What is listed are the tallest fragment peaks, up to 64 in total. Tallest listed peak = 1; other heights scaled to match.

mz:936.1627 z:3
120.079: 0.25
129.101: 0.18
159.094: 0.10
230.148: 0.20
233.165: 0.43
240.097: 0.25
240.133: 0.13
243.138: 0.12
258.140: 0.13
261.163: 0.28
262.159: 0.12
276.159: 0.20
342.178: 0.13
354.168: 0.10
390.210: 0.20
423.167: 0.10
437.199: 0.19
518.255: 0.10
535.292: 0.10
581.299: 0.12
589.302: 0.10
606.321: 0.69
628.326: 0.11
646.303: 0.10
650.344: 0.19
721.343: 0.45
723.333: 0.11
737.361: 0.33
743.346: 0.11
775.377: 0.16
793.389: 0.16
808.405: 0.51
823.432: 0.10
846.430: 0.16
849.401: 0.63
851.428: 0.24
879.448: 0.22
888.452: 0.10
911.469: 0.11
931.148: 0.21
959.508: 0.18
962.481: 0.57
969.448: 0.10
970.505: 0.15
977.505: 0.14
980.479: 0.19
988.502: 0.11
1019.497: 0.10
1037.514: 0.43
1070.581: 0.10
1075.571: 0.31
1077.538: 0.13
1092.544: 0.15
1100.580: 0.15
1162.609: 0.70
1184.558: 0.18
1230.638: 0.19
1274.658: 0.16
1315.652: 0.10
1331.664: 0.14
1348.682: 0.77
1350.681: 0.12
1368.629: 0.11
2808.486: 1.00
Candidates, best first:
1) FLEQQNKVLETKWSLLQDQTTTR (very likely)
Mods: none
Elemental formula: C124H200N34O40
Theoretical neutral mass: 2805.4661 Da
Precursor mass error: +0.1 ppm
Backbone bonds with an ion: 10 of 22
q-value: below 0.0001
Neutral mass: 2805.466 Da
Order taken from the database: F1-L2, E3-Q4, Q5-K7, V8-K12, Q19-R23
Fragment assignments: 120.08: immonium F; 159.09: immonium W; 230.15: internal TK; 233.17: a2; 261.16: b2; 518.26: b4; 589.30: y5-NH3; 606.32: y5; 721.34: y6; 743.35: b6-NH3; 849.40: y7; 888.45: b7; 962.48: y8; 970.51: b8-NH3; 1075.57: y9; 1162.61: y10; 1331.66: y11-NH3; 1348.68: y11

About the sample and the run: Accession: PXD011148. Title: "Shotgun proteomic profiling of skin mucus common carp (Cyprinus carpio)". Origin (species): Cyprinus carpio. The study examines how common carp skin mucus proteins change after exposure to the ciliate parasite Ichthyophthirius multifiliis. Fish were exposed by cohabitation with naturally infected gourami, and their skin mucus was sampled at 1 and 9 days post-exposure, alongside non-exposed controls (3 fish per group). The digesting enzyme was trypsin. The peptides were measured on TripleTOF 5600.